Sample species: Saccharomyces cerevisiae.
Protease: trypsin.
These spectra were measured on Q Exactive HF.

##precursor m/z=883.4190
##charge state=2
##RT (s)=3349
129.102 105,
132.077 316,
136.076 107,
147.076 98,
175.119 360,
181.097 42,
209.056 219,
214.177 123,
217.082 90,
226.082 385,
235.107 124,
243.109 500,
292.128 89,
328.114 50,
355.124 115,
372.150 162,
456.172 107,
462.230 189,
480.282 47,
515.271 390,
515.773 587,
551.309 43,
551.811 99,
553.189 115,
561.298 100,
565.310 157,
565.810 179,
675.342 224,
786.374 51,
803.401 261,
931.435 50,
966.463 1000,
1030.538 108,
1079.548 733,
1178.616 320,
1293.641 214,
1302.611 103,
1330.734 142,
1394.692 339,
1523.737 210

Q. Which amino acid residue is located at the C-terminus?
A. The residue is arginine (R).

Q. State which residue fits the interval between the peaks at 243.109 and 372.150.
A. Measured gap 129.041 versus residue mass 129.043: a match to glutamate (E).

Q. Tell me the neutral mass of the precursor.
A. From (m/z − 1.00728) × 2 we get 1764.823 Da.

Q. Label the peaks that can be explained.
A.
175.119: y1 +R
462.230: y4 +SAE
561.298: y5 +V
675.342: y6 +N
803.401: y7 +Q
966.463: y8 +Y
1079.548: y9 +I
1178.616: y10 +V
1293.641: y11 +D
1394.692: y12 +T
1523.737: y13 +E
243.109: b2 +NQ
372.150: b3 +E
786.374: y7-NH3
226.082: b2-NH3
355.124: b3-NH3
456.172: b4-NH3
217.082: int. TD
292.128: int. YQ
136.076: imm(Y)

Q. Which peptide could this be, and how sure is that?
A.
#1 NQETDVIYQNVSAER: very high, 99%

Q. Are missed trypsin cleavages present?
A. There are none.